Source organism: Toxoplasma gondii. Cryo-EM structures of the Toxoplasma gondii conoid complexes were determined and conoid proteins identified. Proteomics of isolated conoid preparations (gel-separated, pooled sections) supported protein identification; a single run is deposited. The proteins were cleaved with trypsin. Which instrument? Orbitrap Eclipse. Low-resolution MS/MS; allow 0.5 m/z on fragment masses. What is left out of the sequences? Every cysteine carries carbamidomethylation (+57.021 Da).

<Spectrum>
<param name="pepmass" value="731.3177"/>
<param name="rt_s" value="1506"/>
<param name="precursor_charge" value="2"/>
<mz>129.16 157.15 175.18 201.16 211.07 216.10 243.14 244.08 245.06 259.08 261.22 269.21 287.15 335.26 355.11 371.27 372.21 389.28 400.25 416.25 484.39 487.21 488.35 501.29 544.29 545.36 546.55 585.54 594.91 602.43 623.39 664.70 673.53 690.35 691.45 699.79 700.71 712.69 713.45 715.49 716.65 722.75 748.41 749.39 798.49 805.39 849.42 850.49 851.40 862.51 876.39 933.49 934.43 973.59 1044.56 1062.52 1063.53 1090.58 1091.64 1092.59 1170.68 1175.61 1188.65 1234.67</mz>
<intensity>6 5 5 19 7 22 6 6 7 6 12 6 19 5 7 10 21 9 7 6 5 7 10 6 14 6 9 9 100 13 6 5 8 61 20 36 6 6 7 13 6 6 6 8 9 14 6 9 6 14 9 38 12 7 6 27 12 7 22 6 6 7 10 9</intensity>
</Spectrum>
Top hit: SGAALEGADPEECR, confident
Mods: only the fixed ones | Theoretical neutral mass: 1460.6202 Da | Mass error: +0.5 ppm | Explained intensity: 38% | Bond coverage: 9 of 13 | Protein: Protein kinase (TGME49_231070, S8F667)
Labelled peaks:
175.18,y1
335.26,y2
690.35,y5
805.39,y6
876.39,y7
933.49,y8
1062.52,y9
1175.61,y10
216.10,b3
287.15,b4
400.25,b5
157.15,y1-H2O
1044.56,y9-H2O
269.21,b4-H2O
372.21,a5
501.29,a6
691.45,y5 M+1
934.43,y8 M+1
1063.53,y9 M+1